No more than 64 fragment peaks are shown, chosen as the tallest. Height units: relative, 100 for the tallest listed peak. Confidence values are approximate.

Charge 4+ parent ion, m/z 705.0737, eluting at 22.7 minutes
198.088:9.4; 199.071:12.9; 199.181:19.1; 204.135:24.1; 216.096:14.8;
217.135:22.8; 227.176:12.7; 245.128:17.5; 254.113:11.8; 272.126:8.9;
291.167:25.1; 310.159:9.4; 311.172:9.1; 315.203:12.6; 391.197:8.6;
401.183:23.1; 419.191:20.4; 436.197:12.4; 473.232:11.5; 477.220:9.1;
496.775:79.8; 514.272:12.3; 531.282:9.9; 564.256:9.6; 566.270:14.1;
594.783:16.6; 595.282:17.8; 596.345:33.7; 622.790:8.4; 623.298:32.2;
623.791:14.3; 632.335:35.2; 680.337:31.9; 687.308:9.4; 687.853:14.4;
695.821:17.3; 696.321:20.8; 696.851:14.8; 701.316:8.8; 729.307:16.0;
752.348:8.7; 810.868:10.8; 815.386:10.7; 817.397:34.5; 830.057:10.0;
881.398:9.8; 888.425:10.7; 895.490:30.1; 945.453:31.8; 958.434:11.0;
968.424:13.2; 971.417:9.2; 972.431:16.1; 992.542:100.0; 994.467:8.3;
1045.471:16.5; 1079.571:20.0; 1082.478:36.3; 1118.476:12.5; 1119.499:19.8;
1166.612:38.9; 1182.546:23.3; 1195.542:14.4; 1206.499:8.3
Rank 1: DTNPNSVDQNIEENKFEDVDHTTR [90%]
Elemental formula: C115H177N35O48 | Backbone bonds with an ion: 5 of 23 | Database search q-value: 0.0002 | Stretches of unproven order: D1-P4, N5-Q9, N10-K15, E17-D20, H21-R24
Fragment assignments:
198.088:9.4 none; 199.071:12.9 b2-H2O; 199.181:19.1 none; 204.135:24.1 none; 216.096:14.8 none;
217.135:22.8 none; 227.176:12.7 none; 245.128:17.5 none; 254.113:11.8 none; 272.126:8.9 none;
291.167:25.1 none; 310.159:9.4 none; 311.172:9.1 none; 315.203:12.6 none; 391.197:8.6 none;
401.183:23.1 none; 419.191:20.4 none; 436.197:12.4 none; 473.232:11.5 none; 477.220:9.1 none;
496.775:79.8 none; 514.272:12.3 y4; 531.282:9.9 none; 564.256:9.6 none; 566.270:14.1 none;
594.783:16.6 none; 595.282:17.8 none; 596.345:33.7 none; 622.790:8.4 none; 623.298:32.2 none;
623.791:14.3 none; 632.335:35.2 none; 680.337:31.9 none; 687.308:9.4 none; 687.853:14.4 none;
695.821:17.3 none; 696.321:20.8 none; 696.851:14.8 none; 701.316:8.8 none; 729.307:16.0 none;
752.348:8.7 none; 810.868:10.8 none; 815.386:10.7 none; 817.397:34.5 none; 830.057:10.0 none;
881.398:9.8 none; 888.425:10.7 none; 895.490:30.1 none; 945.453:31.8 none; 958.434:11.0 none;
968.424:13.2 none; 971.417:9.2 b9; 972.431:16.1 y8; 992.542:100.0 none; 994.467:8.3 none;
1045.471:16.5 none; 1079.571:20.0 none; 1082.478:36.3 none; 1118.476:12.5 none; 1119.499:19.8 y9;
1166.612:38.9 none; 1182.546:23.3 none; 1195.542:14.4 y20++; 1206.499:8.3 none
Likely also present: FPSSPPTTPPSPAK (2+), giving b2 245.128, y3 315.203, b4 419.191, b8 815.386, y9 895.490, y10 992.542, y11 1079.571

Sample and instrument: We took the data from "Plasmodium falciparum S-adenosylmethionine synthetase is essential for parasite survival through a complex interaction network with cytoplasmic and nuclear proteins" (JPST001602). The sample: organism: Plasmodium falciparum; strain: NF54; extract: streptavidin pull-down of biotinylated proteins; method: nanoLC-MS/MS Orbitrap Exploris 480 DDA positive mode. Digestion enzyme: trypsin. The method of fragmentation was HCD.